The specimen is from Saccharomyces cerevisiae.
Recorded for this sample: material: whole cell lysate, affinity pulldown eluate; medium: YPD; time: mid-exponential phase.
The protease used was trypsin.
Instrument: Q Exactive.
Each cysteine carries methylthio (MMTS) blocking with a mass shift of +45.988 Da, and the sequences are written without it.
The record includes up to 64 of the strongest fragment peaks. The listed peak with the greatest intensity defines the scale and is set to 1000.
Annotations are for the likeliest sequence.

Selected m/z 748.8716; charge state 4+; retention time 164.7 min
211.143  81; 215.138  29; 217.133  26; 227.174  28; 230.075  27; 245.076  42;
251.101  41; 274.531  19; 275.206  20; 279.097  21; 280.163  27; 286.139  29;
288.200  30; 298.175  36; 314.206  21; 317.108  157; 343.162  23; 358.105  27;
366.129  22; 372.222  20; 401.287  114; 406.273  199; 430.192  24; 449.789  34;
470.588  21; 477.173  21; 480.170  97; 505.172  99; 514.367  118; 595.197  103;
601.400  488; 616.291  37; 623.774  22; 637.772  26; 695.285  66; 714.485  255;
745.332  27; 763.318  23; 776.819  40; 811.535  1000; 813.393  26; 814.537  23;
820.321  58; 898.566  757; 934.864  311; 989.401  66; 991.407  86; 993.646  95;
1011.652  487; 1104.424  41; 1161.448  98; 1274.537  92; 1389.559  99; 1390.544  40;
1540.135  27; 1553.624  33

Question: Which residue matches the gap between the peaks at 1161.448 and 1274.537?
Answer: The gap comes to 113.089. The residue that fits is leucine or isoleucine (L/I), residue mass 113.084.

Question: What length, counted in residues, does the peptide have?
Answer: 26 residues in total.

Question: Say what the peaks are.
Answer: 811.535 [y7], 898.566 [y8], 601.400 [y5], 1011.652 [y9], 934.864 [b16 2+], 714.485 [y6], 406.273 [y7 2+], 317.108 [int SND], 514.367 [y4], 401.287 [y3], 1389.559 [b12], 1161.448 [b10], 480.170 [int DYSN], 993.646 [y9-H2O], 1274.537 [b11], 991.407 [b17 2+], 211.143 [int PL], 695.285 [b12 2+], 989.401 [b8], 820.321 [b14 2+], 245.076 [int DE], 251.101 [int YS], 1104.424 [b9], 776.819 [b13 2+], 616.291 [b5], 298.175 [int LSP], 449.789 [y8 2+], 288.200 [y2], 286.139 [int DGI], 227.174 [int IL], 280.163 [int LSP-H2O], 745.332 [b6], 230.075 [int ND], 637.772 [b11 2+], 430.192 [int SNDI], 343.162 [int NDI], 366.129 [int DYS], 314.206 [int ILS], 279.097 [int DY], 372.222 [b3]

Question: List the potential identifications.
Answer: KKDEDEDEDGIDYSNDILSPLSLLLR
Conf.: 99%
Not ruled out: -

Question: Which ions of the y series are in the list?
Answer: y2, y3, y4, y5, y6, y7, y8 and y9.

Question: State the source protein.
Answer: AP-1 complex subunit gamma-1 (APL4, Q12028), residues 214 to 239.